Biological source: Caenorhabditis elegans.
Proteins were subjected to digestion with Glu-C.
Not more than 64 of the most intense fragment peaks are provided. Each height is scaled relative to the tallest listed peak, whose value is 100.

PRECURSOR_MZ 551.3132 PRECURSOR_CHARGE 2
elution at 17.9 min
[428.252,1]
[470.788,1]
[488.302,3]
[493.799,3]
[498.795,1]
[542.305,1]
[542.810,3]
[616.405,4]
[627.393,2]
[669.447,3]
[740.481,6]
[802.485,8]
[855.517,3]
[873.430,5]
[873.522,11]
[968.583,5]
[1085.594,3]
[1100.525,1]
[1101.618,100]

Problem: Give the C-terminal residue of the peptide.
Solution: Aspartate (D)

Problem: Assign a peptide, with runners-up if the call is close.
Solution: DIAWKKLLD
Confidence: secure, 99%
Runners-up: none found

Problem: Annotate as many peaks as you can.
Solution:
mz,ion
873.522,y7
802.485,y6
968.583,b8
616.405,y5
855.517,b7
493.799,y8^2
488.302,y4
542.810,precursor-NH3^2
542.305,precursor-H2O^2
428.252,b7^2

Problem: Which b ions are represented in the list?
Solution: b7 and b8.

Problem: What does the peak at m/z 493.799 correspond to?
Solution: The ion at m/z 493.799 is y8^2, corresponding to the last 8 residues (IAWKKLLD), charge 2+.

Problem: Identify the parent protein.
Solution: Armadillo-type protein (CELE_Y38E10A.22, H2KMK6), residues 7 to 15.

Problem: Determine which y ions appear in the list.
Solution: y4, y5, y6, y7 and y8.